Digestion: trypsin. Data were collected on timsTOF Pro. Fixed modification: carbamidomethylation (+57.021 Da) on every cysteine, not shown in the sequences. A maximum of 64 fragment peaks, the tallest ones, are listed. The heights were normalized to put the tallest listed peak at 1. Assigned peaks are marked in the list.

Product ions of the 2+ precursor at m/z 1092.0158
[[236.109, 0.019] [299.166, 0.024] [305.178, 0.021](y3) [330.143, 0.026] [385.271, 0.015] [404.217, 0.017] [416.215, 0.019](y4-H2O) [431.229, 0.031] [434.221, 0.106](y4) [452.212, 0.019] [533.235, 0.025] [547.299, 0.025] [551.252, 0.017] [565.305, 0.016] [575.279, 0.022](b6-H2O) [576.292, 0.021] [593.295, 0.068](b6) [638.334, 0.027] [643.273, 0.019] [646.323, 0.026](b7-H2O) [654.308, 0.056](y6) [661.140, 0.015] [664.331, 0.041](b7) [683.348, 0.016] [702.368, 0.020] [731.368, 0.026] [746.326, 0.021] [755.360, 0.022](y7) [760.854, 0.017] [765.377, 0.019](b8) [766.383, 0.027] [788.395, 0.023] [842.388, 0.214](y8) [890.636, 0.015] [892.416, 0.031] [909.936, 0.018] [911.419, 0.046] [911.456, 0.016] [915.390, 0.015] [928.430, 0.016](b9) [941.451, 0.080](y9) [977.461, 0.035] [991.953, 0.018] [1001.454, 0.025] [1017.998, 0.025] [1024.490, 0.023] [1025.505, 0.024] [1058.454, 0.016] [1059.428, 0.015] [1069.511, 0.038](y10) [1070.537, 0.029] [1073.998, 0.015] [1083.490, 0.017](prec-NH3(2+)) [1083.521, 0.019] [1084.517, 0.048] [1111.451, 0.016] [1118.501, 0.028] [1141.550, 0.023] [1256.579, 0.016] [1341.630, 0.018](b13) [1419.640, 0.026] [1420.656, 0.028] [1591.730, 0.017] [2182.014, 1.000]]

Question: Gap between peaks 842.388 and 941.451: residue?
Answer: Subtraction gives 99.063, which matches the residue mass of valine (V) (99.068).

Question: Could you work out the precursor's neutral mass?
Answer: In daltons, 2182.017, from (m/z − 1.00728) × 2.

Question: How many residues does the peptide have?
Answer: It contains 21 residues.

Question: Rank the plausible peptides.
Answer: ALTGSYATYDAQVSTGYETGK (confidence 99%)

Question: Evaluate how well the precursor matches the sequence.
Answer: Error +4.8 ppm vs. calculated m/z 1092.0106.

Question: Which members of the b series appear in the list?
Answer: b6, b7, b8, b9 and b13.